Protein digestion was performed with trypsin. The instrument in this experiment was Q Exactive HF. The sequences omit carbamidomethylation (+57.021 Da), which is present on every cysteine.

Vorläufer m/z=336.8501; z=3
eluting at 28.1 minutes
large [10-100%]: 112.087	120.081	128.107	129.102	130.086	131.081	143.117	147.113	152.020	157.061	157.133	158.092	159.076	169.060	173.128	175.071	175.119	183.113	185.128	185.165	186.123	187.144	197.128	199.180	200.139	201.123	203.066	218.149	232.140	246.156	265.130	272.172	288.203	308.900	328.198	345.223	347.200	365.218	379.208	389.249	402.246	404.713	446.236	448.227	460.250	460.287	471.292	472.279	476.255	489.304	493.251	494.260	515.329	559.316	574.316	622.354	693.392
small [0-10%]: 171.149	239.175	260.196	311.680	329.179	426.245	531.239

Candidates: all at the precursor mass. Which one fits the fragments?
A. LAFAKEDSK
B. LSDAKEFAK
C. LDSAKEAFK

Choice B, LSDAKEFAK. In terms of matched b and y ions, the counts are 3 for A, 12 for B and 9 for C.

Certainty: 0.99
Interpreted peaks: 120.081 Imm-F; 129.102 y1-H2O; 130.086 y1-NH3; 147.113 y1; 173.128 a2; 183.113 y3++; 200.139 y2-H2O; 201.123 b2; 218.149 y2; 311.680 y5++; 329.179 internal AKE; 347.200 y6++; 365.218 y3; 404.713 y7++; 448.227 y8++; 494.260 y4; 622.354 y5; 693.392 y6